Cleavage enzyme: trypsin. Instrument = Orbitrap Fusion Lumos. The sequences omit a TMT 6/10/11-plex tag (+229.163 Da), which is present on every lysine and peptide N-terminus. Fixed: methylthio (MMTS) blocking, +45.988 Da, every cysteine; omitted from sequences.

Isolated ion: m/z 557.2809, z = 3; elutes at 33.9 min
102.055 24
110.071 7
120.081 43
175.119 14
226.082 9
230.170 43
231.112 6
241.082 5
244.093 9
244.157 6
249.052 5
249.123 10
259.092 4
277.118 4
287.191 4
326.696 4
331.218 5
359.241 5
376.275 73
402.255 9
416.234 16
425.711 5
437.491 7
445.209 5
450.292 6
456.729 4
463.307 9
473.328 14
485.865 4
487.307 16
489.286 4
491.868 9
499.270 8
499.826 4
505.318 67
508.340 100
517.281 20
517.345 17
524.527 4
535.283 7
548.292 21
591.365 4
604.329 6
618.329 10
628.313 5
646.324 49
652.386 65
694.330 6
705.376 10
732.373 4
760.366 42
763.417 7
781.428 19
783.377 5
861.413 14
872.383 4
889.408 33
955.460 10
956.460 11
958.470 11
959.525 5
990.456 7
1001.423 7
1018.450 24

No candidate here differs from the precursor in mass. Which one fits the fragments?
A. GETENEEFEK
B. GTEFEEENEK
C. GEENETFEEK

A
Matching b and y ions: 12 for A, 4 for B and 6 for C.

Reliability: 0.99
Peak assignments:
102.055,immonium E
120.081,immonium F
226.082,int EN-H2O
230.170,intact tag
241.082,int EE-H2O
244.093,int EN
244.157,y2-H2O++
249.123,int EF-CO
259.092,int EE
277.118,int EF
287.191,b1
326.696,y3++
376.275,y1
416.234,b2
487.307,y2-H2O
489.286,a3
499.270,b3-H2O
505.318,y2
517.281,b3
618.329,a4
628.313,b4-H2O
646.324,b4
652.386,y3
732.373,a5
760.366,b5
763.417,y4-H2O
781.428,y4
861.413,a6
872.383,b6-NH3
889.408,b6
990.456,a7
1001.423,b7-NH3
1018.450,b7